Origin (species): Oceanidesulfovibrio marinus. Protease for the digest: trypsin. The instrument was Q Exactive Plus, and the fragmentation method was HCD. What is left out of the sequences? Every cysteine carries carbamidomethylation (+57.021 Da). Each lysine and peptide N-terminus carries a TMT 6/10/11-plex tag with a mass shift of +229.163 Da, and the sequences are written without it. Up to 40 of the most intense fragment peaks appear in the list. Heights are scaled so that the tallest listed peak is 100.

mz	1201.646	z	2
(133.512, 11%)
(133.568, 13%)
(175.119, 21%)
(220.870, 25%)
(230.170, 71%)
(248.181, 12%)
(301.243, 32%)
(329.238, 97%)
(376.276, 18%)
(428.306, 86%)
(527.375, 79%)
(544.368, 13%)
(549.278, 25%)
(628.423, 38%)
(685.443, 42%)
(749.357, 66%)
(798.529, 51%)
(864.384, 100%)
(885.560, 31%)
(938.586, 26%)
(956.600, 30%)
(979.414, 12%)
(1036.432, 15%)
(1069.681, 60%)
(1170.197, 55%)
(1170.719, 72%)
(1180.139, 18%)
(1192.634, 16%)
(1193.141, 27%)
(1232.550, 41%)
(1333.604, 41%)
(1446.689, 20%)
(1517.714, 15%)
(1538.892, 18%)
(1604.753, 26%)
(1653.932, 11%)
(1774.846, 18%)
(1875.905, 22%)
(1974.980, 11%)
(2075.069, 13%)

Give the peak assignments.
* 175.119 = y1 +R
* 549.278 = y4 +TSW
* 749.357 = y6 +AE
* 864.384 = y7 +D
* 979.414 = y8 +N[Deamidated]
* 1036.432 = y9 +G
* 1232.550 = y11 +PV
* 1333.604 = y12 +T
* 1446.689 = y13 +I
* 1517.714 = y14 +A
* 1604.753 = y15 +S
* 1774.846 = y17 +GL
* 1875.905 = y18 +T
* 1974.980 = y19 +V
* 329.238 = b1 +V
* 428.306 = b2 +V
* 527.375 = b3 +V
* 628.423 = b4 +T
* 685.443 = b5 +G
* 798.529 = b6 +L
* 885.560 = b7 +S
* 956.600 = b8 +A
* 1069.681 = b9 +I
* 1170.719 = b10 +T
* 1538.892 = b14
* 1653.932 = b15 +D
* 938.586 = b8-H2O
* 301.243 = a1
* 1192.634 = p-H2O 2+
* 230.170 = whole tag
* 1193.141 = p-H2O 2+ iso1

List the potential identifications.
VVVTGLSAITPVGN[Deamidated]DAETSWR (prob. 0.99)

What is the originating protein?
3-oxoacyl-[acyl-carrier-protein] synthase 2 (fabF, A0ABX6NFX6), residues 5 to 25.